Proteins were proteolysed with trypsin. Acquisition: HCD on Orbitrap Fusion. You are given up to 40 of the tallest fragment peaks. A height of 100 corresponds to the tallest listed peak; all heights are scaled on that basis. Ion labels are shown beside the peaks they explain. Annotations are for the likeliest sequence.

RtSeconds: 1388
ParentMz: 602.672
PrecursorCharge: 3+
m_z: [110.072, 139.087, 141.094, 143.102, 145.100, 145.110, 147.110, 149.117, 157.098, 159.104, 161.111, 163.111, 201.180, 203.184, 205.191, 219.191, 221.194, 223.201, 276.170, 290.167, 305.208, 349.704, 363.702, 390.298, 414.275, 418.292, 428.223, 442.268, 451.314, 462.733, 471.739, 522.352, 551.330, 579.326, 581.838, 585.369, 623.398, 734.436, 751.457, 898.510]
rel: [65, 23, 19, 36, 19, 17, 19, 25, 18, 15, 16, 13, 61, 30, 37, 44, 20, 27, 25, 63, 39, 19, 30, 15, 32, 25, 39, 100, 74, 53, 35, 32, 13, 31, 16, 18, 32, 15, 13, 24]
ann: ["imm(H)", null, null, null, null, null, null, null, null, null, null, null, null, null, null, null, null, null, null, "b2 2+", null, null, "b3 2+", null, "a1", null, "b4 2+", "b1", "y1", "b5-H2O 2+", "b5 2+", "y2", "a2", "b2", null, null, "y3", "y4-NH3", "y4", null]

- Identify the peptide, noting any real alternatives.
  1. [iTRAQ8plex]-HHFESLQTAK[iTRAQ8plex] [0.99]

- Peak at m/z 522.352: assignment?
  Identity of m/z 522.352: y2 - the last 2 residues (AK), charge 1+.